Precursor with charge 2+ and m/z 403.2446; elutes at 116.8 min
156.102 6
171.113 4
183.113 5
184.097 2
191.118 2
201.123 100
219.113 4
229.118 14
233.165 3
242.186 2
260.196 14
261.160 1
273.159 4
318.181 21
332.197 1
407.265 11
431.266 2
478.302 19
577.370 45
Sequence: DIVAFLK (99%)
Modifications: none
Molecular formula: C39H64N8O10
Precursor mass error: +0.1 ppm
Intensity explained: 93%
Bonds covered: 4 of 6
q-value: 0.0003
From protein: Cytochrome c peroxidase (cpx, O66533)
Position in protein: 321-327
Peak labels: 171.113 internal VA, 191.118 internal AF-CO, 201.123 a(2), 219.113 internal AF, 229.118 b(2), 233.165 internal FL-CO, 242.186 y(2)-H2O, 260.196 y(2), 261.160 internal FL, 318.181 internal VAF, 332.197 internal AFL, 407.265 y(3), 431.266 internal IVAF, 478.302 y(4), 577.370 y(5)

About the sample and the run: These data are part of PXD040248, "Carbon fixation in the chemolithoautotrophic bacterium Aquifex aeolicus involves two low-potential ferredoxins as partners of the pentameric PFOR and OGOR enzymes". Sample source (organism): Aquifex aeolicus. Sample conditions: strain: VF5; material: cells; medium: SME mineral medium with thiosulfate under H2/CO2; time: late exponential phase; extract: total protein extract (5% SDS), S-Trap digestion. Proteolytic enzyme: trypsin. The mass spectrometer used was Q Exactive, with HCD as the fragmentation method.